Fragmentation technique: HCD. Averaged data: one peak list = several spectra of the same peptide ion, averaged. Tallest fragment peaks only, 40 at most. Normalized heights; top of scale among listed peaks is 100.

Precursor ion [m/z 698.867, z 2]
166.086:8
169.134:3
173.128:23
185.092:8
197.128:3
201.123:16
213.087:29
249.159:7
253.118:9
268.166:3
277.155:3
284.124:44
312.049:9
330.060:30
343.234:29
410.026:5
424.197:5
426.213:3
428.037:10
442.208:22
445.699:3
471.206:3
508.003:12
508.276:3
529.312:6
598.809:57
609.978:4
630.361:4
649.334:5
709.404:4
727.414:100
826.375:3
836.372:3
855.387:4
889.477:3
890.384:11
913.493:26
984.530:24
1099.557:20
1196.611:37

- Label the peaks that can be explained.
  [(343.234, "y3"), (529.312, "y4"), (630.361, "y5"), (727.414, "y6"), (913.493, "y7"), (984.530, "y8"), (1099.557, "y9"), (1196.611, "y10"), (598.809, "y10^2+"), (649.334, "y11^2+"), (201.123, "b2"), (709.404, "y6-18"), (173.128, "a2"), (169.134, "int PV-28"), (185.092, "int PD-28"), (197.128, "int PV"), (213.087, "int PD"), (284.124, "int PDA")]

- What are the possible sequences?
  VTPDAWPTWPVK, near certain, 99%

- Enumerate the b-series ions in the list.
  b2.

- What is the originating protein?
  Phytase AppA (appA, P07102), residues 54 to 65.

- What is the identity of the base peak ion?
  The identity of the m/z 727.414 peak is y6: the last 6 residues (PTWPVK), charge 1+.

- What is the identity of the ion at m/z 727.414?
  The ion observed at m/z 727.414 is y6. It represents the last 6 residues (PTWPVK), charge 1+.